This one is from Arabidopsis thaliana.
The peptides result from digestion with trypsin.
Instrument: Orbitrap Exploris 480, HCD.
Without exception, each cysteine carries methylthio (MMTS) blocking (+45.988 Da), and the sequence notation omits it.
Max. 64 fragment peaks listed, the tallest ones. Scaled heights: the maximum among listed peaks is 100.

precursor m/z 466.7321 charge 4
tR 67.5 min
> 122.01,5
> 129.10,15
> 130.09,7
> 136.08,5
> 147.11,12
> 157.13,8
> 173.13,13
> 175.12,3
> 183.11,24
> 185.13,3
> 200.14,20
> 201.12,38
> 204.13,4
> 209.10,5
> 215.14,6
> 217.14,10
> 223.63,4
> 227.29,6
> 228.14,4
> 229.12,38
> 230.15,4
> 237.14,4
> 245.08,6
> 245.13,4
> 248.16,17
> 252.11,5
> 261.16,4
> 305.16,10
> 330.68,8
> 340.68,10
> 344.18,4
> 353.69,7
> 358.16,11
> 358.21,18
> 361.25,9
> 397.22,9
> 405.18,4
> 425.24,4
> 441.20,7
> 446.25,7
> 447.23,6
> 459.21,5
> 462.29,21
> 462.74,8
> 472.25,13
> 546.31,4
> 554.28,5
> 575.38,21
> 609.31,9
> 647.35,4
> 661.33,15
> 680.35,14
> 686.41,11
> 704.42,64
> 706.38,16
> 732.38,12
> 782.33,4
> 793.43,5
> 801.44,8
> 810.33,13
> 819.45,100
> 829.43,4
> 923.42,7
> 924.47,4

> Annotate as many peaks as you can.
[(147.11, "y(1)"), (204.13, "y(2)"), (261.16, "y(3)"), (358.21, "y(4)"), (472.25, "y(5)"), (609.31, "y(6)"), (305.16, "y(6) 2+"), (680.35, "y(7)"), (340.68, "y(7) 2+"), (793.43, "y(8)"), (397.22, "y(8) 2+"), (924.47, "y(9)"), (462.74, "y(9) 2+"), (228.14, "b(2)"), (129.10, "y(1)-H2O"), (130.09, "y(1)-NH3"), (446.25, "b(4)-H2O"), (447.23, "b(4)-NH3"), (223.63, "b(4)-H2O 2+"), (546.31, "b(5)-NH3"), (661.33, "b(6)-NH3"), (330.68, "b(6)-H2O 2+"), (810.33, "b(7)-NH3"), (405.18, "b(7)-H2O 2+"), (923.42, "b(8)-NH3"), (200.14, "a(2)")]

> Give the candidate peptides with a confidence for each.
QVVHVDCIMLAHNPGGK [99%]

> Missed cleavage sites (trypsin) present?
Zero missed sites.

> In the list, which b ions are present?
b2.

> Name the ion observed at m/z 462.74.
Peak m/z 462.74 -> y(9) 2+: the last 9 residues (MLAHNPGGK), charge 2+.

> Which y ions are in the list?
y1, y2, y3, y4, y5, y6, y7, y8 and y9.